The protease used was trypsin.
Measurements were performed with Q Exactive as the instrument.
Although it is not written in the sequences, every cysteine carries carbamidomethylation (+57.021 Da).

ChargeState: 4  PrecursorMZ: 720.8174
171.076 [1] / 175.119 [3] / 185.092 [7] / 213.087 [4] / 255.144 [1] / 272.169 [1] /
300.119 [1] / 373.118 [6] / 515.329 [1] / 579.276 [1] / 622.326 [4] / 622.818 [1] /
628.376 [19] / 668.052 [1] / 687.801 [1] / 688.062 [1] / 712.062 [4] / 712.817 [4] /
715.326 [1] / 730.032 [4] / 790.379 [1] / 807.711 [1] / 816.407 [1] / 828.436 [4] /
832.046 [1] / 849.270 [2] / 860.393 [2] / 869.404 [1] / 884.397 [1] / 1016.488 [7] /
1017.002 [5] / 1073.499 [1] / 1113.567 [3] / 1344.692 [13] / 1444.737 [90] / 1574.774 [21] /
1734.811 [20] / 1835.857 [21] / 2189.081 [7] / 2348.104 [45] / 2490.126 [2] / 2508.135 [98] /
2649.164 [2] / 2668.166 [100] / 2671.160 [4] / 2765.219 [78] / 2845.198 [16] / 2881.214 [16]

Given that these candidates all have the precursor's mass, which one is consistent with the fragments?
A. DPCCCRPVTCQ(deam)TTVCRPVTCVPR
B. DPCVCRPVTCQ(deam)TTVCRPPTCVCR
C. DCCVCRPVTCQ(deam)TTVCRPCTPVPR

A, DPCCCRPVTCQ(deam)TTVCRPVTCVPR. Matches (b and y ions) = 17 for A, 6 for B and 3 for C.

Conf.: 90%
Peak annotations:
y_1: 175.12
y_2: 272.17
y_7: 828.44
y_10++: 622.33
y_11: 1344.69
y_13: 1574.77
y_14: 1734.81
y_15: 1835.86
y_17++: 1016.49
y_18+++: 730.03
y_19: 2348.10
y_20: 2508.14
y_21: 2668.17
y_22: 2765.22
b_2: 213.09
b_3: 373.12
b_6: 849.27
y_2-NH3: 255.14
y_20-H2O: 2490.13
a_2: 185.09